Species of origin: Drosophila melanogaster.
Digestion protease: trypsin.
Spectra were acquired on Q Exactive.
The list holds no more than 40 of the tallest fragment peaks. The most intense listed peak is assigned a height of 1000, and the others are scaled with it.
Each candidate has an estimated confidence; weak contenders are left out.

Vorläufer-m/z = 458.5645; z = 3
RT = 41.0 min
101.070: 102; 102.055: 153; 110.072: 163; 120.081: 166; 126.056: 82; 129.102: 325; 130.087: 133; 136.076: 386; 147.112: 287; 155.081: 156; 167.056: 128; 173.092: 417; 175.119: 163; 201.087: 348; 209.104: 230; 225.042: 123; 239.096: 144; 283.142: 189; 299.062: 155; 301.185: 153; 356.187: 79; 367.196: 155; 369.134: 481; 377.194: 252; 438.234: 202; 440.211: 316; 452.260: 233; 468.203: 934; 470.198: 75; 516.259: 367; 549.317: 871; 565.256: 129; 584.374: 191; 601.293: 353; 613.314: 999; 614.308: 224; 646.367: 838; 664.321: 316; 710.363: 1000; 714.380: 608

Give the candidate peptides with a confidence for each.
AHC[Carbamidomethyl]VPVPPPM[Oxidation]PR 99%

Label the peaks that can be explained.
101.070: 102 none; 102.055: 153 none; 110.072: 163 immonium H; 120.081: 166 none; 126.056: 82 none; 129.102: 325 none; 130.087: 133 none; 136.076: 386 none; 147.112: 287 none; 155.081: 156 none; 167.056: 128 none; 173.092: 417 none; 175.119: 163 y1+; 201.087: 348 none; 209.104: 230 b2+; 225.042: 123 none; 239.096: 144 none; 283.142: 189 none; 299.062: 155 none; 301.185: 153 none; 356.187: 79 none; 367.196: 155 none; 369.134: 481 b3+; 377.194: 252 none; 438.234: 202 none; 440.211: 316 none; 452.260: 233 y4-CH4SO+; 468.203: 934 b4+; 470.198: 75 none; 516.259: 367 y4+; 549.317: 871 y5-CH4SO+; 565.256: 129 b5+; 584.374: 191 none; 601.293: 353 none; 613.314: 999 y5+; 614.308: 224 none; 646.367: 838 y6-CH4SO+; 664.321: 316 b6+; 710.363: 1000 y6+; 714.380: 608 none

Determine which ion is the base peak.
The signal at m/z 710.363 corresponds to y6+, namely the last 6 residues (PPPMPR), charge 1+.

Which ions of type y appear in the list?
y1, y4, y5 and y6.

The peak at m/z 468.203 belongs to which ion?
The peak at m/z 468.203 belongs to b4+, i.e. the first 4 residues (AHCV), charge 1+.